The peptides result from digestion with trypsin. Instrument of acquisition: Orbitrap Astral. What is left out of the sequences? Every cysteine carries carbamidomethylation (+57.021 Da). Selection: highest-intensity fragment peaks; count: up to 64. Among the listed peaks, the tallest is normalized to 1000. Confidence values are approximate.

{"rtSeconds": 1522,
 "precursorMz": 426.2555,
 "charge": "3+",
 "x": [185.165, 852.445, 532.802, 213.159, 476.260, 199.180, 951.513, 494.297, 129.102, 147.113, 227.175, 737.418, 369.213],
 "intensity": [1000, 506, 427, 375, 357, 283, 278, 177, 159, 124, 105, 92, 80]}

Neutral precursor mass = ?
1275.745 Da, found by subtracting 1.00728 from the m/z and multiplying the difference by 3.

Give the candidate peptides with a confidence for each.
  VLIVDDKFSLK (0.99)

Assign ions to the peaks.
129.102 (y1-H2O), 147.113 (y1), 185.165 (a2), 199.180 (internal-LI-CO), 213.159 (b2), 227.175 (internal-LI), 369.213 (y6^2), 476.260 (y8^2), 494.297 (y4), 532.802 (y9^2), 737.418 (y6), 852.445 (y7), 951.513 (y8)

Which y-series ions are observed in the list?
y1, y4, y6, y7, y8 and y9.

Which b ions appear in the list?
b2.

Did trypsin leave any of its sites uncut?
Count: 1. Location: after K7.

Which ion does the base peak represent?
m/z 185.165 is assigned as a2, that is, the first 2 residues (VL), charge 1+, minus CO.